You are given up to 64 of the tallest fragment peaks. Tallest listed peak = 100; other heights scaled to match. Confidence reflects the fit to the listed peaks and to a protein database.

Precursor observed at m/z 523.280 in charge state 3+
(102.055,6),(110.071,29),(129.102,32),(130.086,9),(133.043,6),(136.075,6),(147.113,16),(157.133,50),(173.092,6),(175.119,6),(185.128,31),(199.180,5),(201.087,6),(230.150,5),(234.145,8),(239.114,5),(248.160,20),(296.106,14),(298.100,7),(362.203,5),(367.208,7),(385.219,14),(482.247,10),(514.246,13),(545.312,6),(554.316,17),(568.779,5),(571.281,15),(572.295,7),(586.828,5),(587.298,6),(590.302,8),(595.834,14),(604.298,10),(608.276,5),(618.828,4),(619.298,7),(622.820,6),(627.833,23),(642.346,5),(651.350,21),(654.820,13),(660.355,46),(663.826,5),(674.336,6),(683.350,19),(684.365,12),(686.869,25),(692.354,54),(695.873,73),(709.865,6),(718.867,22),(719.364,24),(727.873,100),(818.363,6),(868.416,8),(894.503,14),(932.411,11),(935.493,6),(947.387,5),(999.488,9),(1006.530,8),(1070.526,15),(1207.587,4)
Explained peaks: 727.873 is y13++ | 695.873 is y13-CH4SO++ | 692.354 is y12++ | 157.133 is a2+ | 660.355 is y12-CH4SO++ | 129.102 is y1-H2O+ | 185.128 is b2+ | 110.071 is H immonium | 719.364 is y13-NH3++ | 627.833 is y11++ | 718.867 is y13-H2O++ | 248.160 is y2+ | 683.350 is y12-H2O++ | 554.316 is y10++ | 147.113 is y1+ | 571.281 is y5+ | 385.219 is y3+ | 894.503 is y8+ | 595.834 is y11-CH4SO++ | 684.365 is y6+ | 130.086 is y1-NH3+ | 367.208 is y3-H2O+ | 173.092 is int. AE-CO | 102.055 is E immonium | 201.087 is int. AE | 545.312 is y10-H2O++ | 230.150 is y2-H2O+ | 239.114 is int. HT | 618.828 is y11-H2O++
Candidate: IAEM(+15.99)GRPILGEHTK
Conf.: confident
PTMs: oxidation on M4
Elemental formula: C67H114N20O21S
Calculated monoisotopic mass: 1566.8188 Da
Share of listed intensity explained: 70%
Backbone bonds with an ion: 10 of 13
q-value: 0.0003
Source protein: Sodium/calcium exchanger 1 (SLC8A1, P32418)
Protein's organism: Homo sapiens
Order not shown by the fragments: G5-R6, P7-I8, G10-E11

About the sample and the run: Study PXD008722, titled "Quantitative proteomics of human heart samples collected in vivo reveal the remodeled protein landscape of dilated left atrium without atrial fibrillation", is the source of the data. Sample organism: Homo sapiens. Recorded for this sample: material: right atrium biopsy; clinical group: mitral valve regurgitation; fraction: 8. The digestion used trypsin. The measurements used Q Exactive as the mass spectrometer and HCD for fragmentation.